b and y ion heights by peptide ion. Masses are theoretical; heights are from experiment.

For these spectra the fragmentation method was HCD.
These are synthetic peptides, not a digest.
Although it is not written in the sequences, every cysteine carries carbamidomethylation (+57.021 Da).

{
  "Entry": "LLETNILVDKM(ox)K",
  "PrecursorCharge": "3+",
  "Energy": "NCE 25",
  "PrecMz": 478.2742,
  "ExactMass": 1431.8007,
  "mz_values": [227.175, 294.148, 318.673, 422.243, 488.778, 537.270, 539.302, 571.309, 603.824, 636.339, 660.366, 684.393, 749.423, 862.507, 976.550, 1077.597],
  "intensity_values": [180, 20, 20, 50, 30, 60, 150, 50, 1000, 130, 520, 30, 150, 10, 30, 10],
  "annotation": ["b2", "y2", "y5²⁺", "y3", "y8²⁺", "y4", "y9²⁺", "b5", "y10²⁺", "y5", "y11²⁺", "b6", "y6", "y7", "y8", "y9"]
}

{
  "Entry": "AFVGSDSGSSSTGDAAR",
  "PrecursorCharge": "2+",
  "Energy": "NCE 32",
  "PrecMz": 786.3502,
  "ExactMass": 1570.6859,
  "mz_values": [175.119, 219.113, 246.156, 317.193, 318.181, 375.203, 432.220, 489.242, 577.262, 590.289, 627.763, 664.294, 677.321, 764.353, 851.385, 908.407, 995.439, 1110.466, 1197.498, 1254.519, 1255.507, 1353.588],
  "intensity_values": [130, 1000, 70, 330, 90, 50, 20, 120, 20, 140, 20, 20, 270, 340, 250, 460, 520, 290, 230, 790, 530, 140],
  "annotation": ["y1", "b2", "y2", "y3", "b3", "b4", "y4", "y5", "b6", "y6", "y14²⁺", "b7", "y7", "y8", "y9", "y10", "y11", "y12", "y13", "y14", "b14", "y15"]
}

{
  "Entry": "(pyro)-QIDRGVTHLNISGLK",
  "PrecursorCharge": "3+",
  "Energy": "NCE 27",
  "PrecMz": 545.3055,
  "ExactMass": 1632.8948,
  "mz_values": [147.113, 260.197, 317.218, 372.734, 377.198, 404.250, 441.264, 445.728, 491.788, 496.251, 502.270, 517.334, 553.273, 559.291, 569.833, 615.833, 631.377, 652.341, 659.349, 687.860, 744.461, 753.389, 881.520, 890.448],
  "intensity_values": [510, 50, 90, 60, 70, 160, 360, 1000, 160, 40, 380, 190, 70, 590, 90, 280, 760, 240, 130, 790, 720, 690, 120, 260],
  "annotation": ["y1", "y2", "y3", "y7²⁺", "b7²⁺", "y4", "y8²⁺", "b8²⁺", "y9²⁺", "b4", "b9²⁺", "y5", "b5", "b10²⁺", "y11²⁺", "b11²⁺", "y6", "b6", "b12²⁺", "b13²⁺", "y7", "b7", "y8", "b8"]
}

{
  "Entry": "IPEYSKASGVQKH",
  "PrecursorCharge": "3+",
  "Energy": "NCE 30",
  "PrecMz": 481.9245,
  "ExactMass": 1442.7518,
  "mz_values": [156.077, 211.144, 284.172, 328.180, 363.698, 412.230, 427.746, 471.262, 552.793, 568.320, 617.315, 655.352, 665.841, 726.389, 854.484, 941.516, 1104.580],
  "intensity_values": [784, 59, 59, 59, 59, 39, 39, 78, 353, 78, 432, 118, 1000, 118, 39, 39, 39],
  "annotation": ["y1", "b2", "y2", "y6²⁺", "y7²⁺", "y3", "y8²⁺", "y9²⁺", "y10²⁺", "y5", "y11²⁺", "y6", "y12²⁺", "y7", "y8", "y9", "y10"]
}

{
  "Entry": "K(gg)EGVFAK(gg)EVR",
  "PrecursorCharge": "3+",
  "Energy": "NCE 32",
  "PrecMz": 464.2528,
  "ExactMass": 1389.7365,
  "mz_values": [175.119, 274.187, 323.188, 358.706, 372.188, 403.230, 429.209, 432.240, 481.775, 528.278, 574.807, 645.368, 675.346, 716.405, 746.383, 863.473, 962.542, 1019.563, 1148.606],
  "intensity_values": [370, 620, 160, 170, 200, 1000, 180, 210, 50, 400, 10, 770, 190, 650, 110, 390, 40, 100, 60],
  "annotation": ["y1", "y2", "y4²⁺", "y5²⁺", "b2", "y3", "b3", "y6²⁺", "y7²⁺", "b4", "y9²⁺", "y4", "b5", "y5", "b6", "y6", "y7", "y8", "y9"]
}